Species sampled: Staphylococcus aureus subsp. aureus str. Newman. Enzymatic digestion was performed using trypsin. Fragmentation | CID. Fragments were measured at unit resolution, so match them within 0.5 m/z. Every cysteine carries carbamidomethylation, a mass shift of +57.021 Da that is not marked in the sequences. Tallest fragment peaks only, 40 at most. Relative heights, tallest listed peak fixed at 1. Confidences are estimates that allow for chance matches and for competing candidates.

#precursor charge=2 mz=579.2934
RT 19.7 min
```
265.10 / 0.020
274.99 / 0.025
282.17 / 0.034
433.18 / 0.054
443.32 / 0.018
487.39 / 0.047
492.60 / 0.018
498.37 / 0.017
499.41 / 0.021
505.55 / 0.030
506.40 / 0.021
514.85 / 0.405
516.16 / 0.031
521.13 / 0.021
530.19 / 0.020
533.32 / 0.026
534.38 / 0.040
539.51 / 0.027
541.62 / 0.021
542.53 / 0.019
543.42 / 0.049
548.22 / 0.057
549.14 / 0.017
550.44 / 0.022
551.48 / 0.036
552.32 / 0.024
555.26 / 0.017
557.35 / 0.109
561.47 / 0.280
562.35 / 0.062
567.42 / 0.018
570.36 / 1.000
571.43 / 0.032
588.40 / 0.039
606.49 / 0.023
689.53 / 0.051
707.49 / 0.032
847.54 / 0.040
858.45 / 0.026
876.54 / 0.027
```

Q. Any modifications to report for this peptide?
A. Yes, it has a heavy SILAC label on R8 and a heavy SILAC label on R10.

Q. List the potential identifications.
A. EYGTTTGR(+10)PR(+10) (99%)

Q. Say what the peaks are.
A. precursor-H2O++ 570.36, y9++ 514.85, y6-H2O+ 689.53, y8-H2O+ 847.54, b5-H2O+ 534.38, y5-H2O+ 588.40, y2+ 282.17, y6+ 707.49, y4+ 505.55, b8+ 876.54, b8-H2O+ 858.45, y5+ 606.49

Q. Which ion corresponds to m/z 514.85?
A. The peak at m/z 514.85 comes from y9++, that is, the last 9 residues (YGTTTGRPR), charge 2+.